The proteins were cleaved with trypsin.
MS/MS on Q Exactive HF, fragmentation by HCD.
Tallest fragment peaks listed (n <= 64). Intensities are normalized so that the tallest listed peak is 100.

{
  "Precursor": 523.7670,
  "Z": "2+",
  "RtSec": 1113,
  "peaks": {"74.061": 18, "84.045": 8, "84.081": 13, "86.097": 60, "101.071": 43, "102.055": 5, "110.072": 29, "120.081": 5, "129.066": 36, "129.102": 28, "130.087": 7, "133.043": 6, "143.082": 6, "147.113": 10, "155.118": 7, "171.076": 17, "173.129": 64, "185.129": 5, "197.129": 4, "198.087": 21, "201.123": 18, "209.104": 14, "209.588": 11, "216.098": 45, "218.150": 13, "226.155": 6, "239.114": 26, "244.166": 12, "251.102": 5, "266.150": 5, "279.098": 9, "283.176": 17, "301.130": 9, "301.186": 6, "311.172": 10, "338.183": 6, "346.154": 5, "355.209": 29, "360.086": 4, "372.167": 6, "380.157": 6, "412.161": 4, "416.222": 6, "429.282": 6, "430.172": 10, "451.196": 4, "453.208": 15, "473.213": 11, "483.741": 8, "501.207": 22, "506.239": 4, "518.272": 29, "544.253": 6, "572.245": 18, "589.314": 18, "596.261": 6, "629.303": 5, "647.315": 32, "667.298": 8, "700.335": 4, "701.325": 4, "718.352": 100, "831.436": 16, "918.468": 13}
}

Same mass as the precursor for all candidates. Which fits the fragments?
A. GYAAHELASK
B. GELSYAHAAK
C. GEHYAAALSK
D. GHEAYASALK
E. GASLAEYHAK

E (GASLAEYHAK). Looking at matched b and y ions, we get 1 for A, 2 for B, 1 for C, 1 for D and 11 for E.

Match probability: 0.99
Matched peaks: y1 = 147.11, y2 = 218.15, y3 = 355.21, y4 = 518.27, y5 = 647.32, y6 = 718.35, y7 = 831.44, y7 2+ = 416.22, y8 = 918.47, b2 = 129.07, b3 = 216.10, y1-H2O = 129.10, y1-NH3 = 130.09, y2-NH3 = 201.12, y3-NH3 = 338.18, y5-H2O = 629.30, y6-H2O = 700.34, y6-NH3 = 701.33, b3-H2O = 198.09, b4-H2O = 311.17, a2 = 101.07, internal LA = 185.13, internal HA = 209.10, internal YH = 301.13, internal YHA = 372.17, internal EYH-H2O = 412.16, internal EYH = 430.17, internal AEYH = 501.21, immonium E-H2O = 84.05, immonium K-NH3 = 84.08, immonium L/I = 86.10, immonium E = 102.06, immonium H = 110.07